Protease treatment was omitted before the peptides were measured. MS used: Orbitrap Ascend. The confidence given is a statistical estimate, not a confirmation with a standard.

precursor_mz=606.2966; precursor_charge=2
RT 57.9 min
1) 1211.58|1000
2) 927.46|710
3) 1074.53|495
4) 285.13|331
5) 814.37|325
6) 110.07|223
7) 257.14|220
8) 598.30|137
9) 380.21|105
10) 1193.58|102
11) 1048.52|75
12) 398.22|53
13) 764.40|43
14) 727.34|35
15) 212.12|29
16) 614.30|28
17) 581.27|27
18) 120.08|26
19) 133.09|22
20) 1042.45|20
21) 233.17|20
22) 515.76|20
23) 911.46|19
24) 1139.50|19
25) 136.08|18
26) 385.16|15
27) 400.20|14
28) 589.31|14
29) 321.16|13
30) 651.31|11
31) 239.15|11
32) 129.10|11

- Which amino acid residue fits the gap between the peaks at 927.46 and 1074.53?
  For a gap of 147.07, the match is phenylalanine (F), with residue mass 147.07.

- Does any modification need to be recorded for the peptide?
  No, nothing to report.

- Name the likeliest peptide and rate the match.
  HFISEPYRY (confidence 0.99)

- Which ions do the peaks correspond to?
  598.30: y4; 727.34: y5; 814.37: y6; 927.46: y7; 1074.53: y8; 285.13: b2; 398.22: b3; 614.30: b5; 515.76: b8++; 321.16: y2-NH3; 581.27: y4-NH3; 380.21: b3-H2O; 257.14: a2; 1211.58: prec; 110.07: imm. H; 120.08: imm. F; 136.08: imm. Y

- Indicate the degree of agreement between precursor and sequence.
  Compared with the calculated m/z (606.2958), the error amounts to +1.3 ppm.

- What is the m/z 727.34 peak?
  m/z 727.34 is assigned as y5, that is, the last 5 residues (EPYRY), charge 1+.

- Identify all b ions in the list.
  b2, b3, b5 and b8.

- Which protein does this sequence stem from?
  Solute carrier organic anion transporter family member 2B1 (SLCO2B1, O94956), residues 136 to 144.